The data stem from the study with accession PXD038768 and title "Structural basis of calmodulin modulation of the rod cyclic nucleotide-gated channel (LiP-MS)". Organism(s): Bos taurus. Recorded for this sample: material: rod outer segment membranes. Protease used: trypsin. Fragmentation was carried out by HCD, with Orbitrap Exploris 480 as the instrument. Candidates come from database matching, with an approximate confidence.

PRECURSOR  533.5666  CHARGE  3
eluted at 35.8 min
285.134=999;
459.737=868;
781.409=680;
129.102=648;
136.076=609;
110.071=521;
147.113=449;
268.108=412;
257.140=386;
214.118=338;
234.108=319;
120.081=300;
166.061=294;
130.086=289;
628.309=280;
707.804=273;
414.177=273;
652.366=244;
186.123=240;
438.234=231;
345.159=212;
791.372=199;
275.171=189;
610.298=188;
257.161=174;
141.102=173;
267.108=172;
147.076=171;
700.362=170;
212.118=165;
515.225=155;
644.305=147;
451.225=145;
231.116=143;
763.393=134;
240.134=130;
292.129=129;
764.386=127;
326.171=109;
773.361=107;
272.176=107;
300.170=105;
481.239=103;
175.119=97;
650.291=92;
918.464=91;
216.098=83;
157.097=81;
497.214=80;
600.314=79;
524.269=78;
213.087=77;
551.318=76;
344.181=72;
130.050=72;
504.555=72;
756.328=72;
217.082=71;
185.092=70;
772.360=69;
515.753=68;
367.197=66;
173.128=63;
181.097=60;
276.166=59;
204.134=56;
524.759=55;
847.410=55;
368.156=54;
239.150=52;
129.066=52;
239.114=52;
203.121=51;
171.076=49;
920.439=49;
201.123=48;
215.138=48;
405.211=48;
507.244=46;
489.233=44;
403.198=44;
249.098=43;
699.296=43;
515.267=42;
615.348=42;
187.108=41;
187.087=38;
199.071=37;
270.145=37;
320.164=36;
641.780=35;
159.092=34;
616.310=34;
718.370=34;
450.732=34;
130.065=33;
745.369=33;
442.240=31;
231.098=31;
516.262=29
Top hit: SPDC[Carbamidomethyl]TH[Carbamidomethyl]DNPLETR
Confidence: 0.35
Next best: SPDC[Carbamidomethyl]THD[Carbamidomethyl]NPLETR (0.05); something else (0.60)
Neutral mass: 1597.678 Da
Ion assignments under the best match: [(110.071, "immonium H"), (157.097, "a2"), (175.119, "y1"), (185.092, "b2"), (276.166, "y2"), (405.211, "y3"), (504.555, "y12+++"), (615.348, "y5"), (641.780, "y10-NH3++"), (650.291, "y10++"), (699.296, "y11-NH3++"), (707.804, "y11++"), (756.328, "y12++")]